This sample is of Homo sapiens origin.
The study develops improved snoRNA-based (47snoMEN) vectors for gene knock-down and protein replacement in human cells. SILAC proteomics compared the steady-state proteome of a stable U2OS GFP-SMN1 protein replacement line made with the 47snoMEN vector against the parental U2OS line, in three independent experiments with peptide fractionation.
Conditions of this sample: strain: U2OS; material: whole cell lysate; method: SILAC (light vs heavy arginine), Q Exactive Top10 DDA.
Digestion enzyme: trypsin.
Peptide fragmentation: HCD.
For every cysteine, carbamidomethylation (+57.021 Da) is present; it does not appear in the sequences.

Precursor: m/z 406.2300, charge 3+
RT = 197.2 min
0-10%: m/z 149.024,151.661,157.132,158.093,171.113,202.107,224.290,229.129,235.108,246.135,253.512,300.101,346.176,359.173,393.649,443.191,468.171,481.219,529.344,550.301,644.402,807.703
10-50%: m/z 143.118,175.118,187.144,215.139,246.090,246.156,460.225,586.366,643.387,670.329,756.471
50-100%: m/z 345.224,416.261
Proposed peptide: TLMN[+0.9840]LGGLAVAR
How sure: highly likely, 95%
Other candidates: n/a
Molecular formula: C52H93N15O16S
Precursor mass error: +3.0 ppm
Backbone bonds with an ion: 10 of 11
Organism: Homo sapiens
Peaks accounted for:
175.12	y1 +R
246.16	y2 +A
345.22	y3 +V
416.26	y4 +A
529.34	y5 +L
586.37	y6 +G
643.39	y7 +G
756.47	y8 +L
215.14	b2 +TL
346.18	b3 +M
158.09	y1-NH3
229.13	y2-NH3
443.19	b4-H2O
187.14	a2
143.12	LG-CO internal
171.11	LG internal